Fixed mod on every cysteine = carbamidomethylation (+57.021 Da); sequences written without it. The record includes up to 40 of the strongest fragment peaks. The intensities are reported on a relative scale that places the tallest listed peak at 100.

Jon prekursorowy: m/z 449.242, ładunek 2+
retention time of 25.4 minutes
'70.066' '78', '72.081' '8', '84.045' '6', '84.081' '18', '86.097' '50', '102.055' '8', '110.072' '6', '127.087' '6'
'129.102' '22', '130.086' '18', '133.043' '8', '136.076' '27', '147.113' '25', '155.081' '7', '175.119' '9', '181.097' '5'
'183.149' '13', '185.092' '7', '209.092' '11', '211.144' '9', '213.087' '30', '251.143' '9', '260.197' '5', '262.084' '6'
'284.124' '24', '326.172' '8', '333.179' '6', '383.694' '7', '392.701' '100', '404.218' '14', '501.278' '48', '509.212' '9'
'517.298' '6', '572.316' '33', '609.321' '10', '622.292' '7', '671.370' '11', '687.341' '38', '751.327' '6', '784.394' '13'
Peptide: LPDAPAGTR
Estimated confidence: high, 99%
Next best: none in contention
Modifications: none | Elemental formula: C38H64N12O13 | Neutral mass: 896.469 Da | Order taken from the database: P5-T8
Interpreted peaks:
70.07  immonium P
86.10  immonium L/I
175.12  y(1)
183.15  a(2)
185.09  PD-CO internal
211.14  b(2)
213.09  PD internal
251.14  y(5)++
284.12  PDA internal
326.17  b(3)
383.69  y(8)-H2O++
392.70  y(8)++
501.28  y(5)
572.32  y(6)
687.34  y(7)
784.39  y(8)

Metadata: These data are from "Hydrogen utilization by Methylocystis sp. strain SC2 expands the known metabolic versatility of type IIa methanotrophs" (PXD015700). Species: Methylocystis hydrogenophila. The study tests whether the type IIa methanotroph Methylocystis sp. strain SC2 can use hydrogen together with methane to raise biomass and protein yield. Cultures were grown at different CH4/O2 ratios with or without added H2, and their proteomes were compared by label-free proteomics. Sample conditions: strain: SC2; material: cells. Proteins were proteolysed with trypsin. Mass spectrometer used: Q Exactive.